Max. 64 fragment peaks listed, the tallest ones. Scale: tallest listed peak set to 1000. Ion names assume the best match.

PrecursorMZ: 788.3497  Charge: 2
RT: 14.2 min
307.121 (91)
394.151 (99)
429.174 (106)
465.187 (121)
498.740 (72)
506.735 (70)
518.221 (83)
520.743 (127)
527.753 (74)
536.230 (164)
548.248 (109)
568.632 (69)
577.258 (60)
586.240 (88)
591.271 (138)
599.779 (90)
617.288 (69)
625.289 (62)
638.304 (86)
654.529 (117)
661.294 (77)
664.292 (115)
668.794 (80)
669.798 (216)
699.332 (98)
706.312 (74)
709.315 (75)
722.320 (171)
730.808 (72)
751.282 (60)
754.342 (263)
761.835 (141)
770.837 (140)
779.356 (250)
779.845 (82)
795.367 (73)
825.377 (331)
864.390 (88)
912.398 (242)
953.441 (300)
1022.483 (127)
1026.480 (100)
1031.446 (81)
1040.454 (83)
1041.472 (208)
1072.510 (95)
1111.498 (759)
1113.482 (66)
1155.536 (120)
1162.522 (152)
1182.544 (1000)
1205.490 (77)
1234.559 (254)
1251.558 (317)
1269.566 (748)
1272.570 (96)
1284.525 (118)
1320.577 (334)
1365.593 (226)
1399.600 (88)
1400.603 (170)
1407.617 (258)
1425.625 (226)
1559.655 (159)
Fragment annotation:
307.121	y3
394.151	y4
465.187	y5
536.230	y6
664.292	y7
709.315	y16²⁺
754.342	b9
825.377	b10
912.398	b11
1040.454	b12
520.743	b12²⁺
1111.498	b13
1182.544	b14
1269.566	b15
722.320	b17²⁺
518.221	y6-H2O
506.735	y11-H2O²⁺
1399.600	y16-H2O
1400.603	y16-NH3
1251.558	b15-H2O
669.798	b16-H2O²⁺
1425.625	b17-H2O
779.356	precursor-H2O²⁺
779.845	precursor-NH3²⁺
Candidate: SASASAAHAASQAASSSN [99%]
PTMs: none
Formula: C60H98N22O28
Monoisotopic mass: 1574.6921 Da
Mass error: -4.6 ppm
From protein: Fibroin 2A (A0A8K1SRZ6)
Protein positions: 520-537
Measured neutral mass: 1574.685 Da
Peptide ends: one end was not made by the enzyme
Residues the ladder does not order: S1-A2, S3-A9

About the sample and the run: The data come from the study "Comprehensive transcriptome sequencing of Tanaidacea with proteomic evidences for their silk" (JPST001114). The specimen is from Zeuxo ezoensis. Protease used: trypsin. Instrument: timsTOF Pro.